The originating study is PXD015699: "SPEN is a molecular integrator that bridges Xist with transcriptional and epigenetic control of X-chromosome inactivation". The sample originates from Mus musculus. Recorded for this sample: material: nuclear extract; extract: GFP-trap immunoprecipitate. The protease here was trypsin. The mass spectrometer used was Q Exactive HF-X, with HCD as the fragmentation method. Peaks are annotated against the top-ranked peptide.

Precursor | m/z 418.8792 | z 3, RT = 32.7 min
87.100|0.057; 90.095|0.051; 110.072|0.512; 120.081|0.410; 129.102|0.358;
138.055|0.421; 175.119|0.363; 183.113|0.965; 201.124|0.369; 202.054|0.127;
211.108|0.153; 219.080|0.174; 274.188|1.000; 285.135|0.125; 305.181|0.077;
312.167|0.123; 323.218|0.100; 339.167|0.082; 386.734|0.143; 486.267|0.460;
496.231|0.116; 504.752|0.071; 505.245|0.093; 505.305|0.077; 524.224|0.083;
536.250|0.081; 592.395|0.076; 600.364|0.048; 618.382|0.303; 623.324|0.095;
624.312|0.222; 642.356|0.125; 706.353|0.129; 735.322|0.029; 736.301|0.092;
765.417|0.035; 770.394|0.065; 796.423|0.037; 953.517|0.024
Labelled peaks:
- 175.119: y1
- 274.188: y2
- 486.267: y4
- 623.324: y5
- 312.167: y5²⁺
- 770.394: y6
- 504.752: y8-H2O²⁺
- 505.245: y8-NH3²⁺
- 211.108: b2-H2O
- 339.167: b3-H2O
- 201.124: a2
- 285.135: internal-FH
- 110.072: imm H
- 120.081: imm F
Peptide call: EVQQFHPDVR, 99%
Calculated monoisotopic mass: 1253.6153 Da | Mass error: +0.4 ppm | Explained intensity: 50% | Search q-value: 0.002 | From protein: Germinal-center associated nuclear protein (Mcm3ap, Q9WUU9) | Protein positions: 816-825 | Taxon: Mus musculus | Measured neutral mass: 1253.616 Da